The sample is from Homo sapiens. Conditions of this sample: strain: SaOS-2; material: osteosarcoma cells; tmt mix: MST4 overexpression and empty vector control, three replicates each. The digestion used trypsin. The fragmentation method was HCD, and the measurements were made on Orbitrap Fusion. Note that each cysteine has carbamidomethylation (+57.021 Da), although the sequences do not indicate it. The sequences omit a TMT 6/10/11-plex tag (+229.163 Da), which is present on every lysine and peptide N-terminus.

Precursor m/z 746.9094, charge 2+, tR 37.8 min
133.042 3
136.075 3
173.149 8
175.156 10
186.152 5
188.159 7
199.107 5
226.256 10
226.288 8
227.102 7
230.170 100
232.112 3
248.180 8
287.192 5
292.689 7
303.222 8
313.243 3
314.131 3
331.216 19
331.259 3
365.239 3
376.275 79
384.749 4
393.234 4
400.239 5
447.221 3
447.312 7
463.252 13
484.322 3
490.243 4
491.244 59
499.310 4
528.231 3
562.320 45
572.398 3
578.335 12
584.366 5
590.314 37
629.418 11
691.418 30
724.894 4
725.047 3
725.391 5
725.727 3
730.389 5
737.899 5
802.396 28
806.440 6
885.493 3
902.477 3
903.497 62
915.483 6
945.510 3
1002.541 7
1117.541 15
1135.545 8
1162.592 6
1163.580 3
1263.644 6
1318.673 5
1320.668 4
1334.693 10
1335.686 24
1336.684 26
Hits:
1. TCVPDLSDK: high, 99%
Mods: only the fixed ones
Formula: C58[13C]8H111N13[15N]2O21S
Calculated monoisotopic mass: 1491.8009 Da
Precursor error: +2.3 ppm
Intensity explained: 67%
Backbone bonds with an ion: 7 of 8
Protein match: Diacylglycerol kinase alpha (DGKA, P23743)
Protein positions: 644-652
Organism: Homo sapiens
Precursor neutral mass: 1491.804 Da
Residues whose order the peaks leave open: S7-D8
Peaks accounted for: y1 at 376.275, y3 at 578.335, y4 at 691.418, y5 at 806.440, y6 at 903.497, y8 at 1162.592, b1 at 331.216, b2 at 491.244, b3 at 590.314, b5 at 802.396, b6 at 915.483, b8 at 1117.541, y6-H2O at 885.493, a1 at 303.222, a2 at 463.252, a3 at 562.320, precursor-H2O^2+ at 737.899, int. PDLSD at 528.231, imm C(cam) at 133.042, cleaved tag at 230.170